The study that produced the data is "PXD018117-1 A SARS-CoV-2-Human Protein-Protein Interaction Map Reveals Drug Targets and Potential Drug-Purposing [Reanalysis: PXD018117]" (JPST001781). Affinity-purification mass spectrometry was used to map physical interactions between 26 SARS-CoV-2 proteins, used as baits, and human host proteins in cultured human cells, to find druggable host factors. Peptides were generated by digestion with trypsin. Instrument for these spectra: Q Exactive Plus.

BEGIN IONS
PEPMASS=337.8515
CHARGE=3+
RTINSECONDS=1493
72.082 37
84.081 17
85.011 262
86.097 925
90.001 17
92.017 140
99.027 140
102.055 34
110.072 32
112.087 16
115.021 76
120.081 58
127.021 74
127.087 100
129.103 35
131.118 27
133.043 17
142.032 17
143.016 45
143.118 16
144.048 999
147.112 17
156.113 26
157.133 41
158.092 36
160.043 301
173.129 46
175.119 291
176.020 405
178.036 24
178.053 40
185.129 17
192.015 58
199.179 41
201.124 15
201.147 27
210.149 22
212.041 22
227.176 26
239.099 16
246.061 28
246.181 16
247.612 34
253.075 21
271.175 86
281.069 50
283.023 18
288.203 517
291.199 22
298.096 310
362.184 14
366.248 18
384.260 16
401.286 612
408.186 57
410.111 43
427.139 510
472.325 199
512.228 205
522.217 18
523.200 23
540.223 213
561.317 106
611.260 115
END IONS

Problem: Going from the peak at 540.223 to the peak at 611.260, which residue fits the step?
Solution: Delta = 71.037; match: alanine (A) (residue mass 71.037).

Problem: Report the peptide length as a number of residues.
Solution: Number of residues: 8.

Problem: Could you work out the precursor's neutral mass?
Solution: The calculation (m/z − 1.00728) × 3 returns 1010.533 Da.

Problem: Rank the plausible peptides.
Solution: C[+57.0215]HELALLR (99%)

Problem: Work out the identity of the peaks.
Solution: 175.119 (y(1)), 288.203 (y(2)), 401.286 (y(3)), 201.147 (y(3)++), 472.325 (y(4)), 298.096 (b(2)), 427.139 (b(3)), 540.223 (b(4)), 611.260 (b(5)), 158.092 (y(1)-NH3), 271.175 (y(2)-NH3), 384.260 (y(3)-NH3), 522.217 (b(4)-H2O), 133.043 (a(1)), 512.228 (a(4)), 157.133 (int LA-CO), 185.129 (int LA), 199.179 (int LL-CO), 227.176 (int LL), 86.097 (L/I immonium), 102.055 (E immonium), 110.072 (H immonium), 112.087 (R-NH3 immonium)

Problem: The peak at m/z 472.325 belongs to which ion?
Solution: It is y(4) at m/z 472.325: the last 4 residues (ALLR), charge 1+.

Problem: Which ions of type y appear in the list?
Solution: y1, y2, y3 and y4.

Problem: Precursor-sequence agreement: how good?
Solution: The theoretical value, m/z 337.8517, yields a relative error of -0.5 ppm.

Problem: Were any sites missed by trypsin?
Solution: Missed cleavages: none.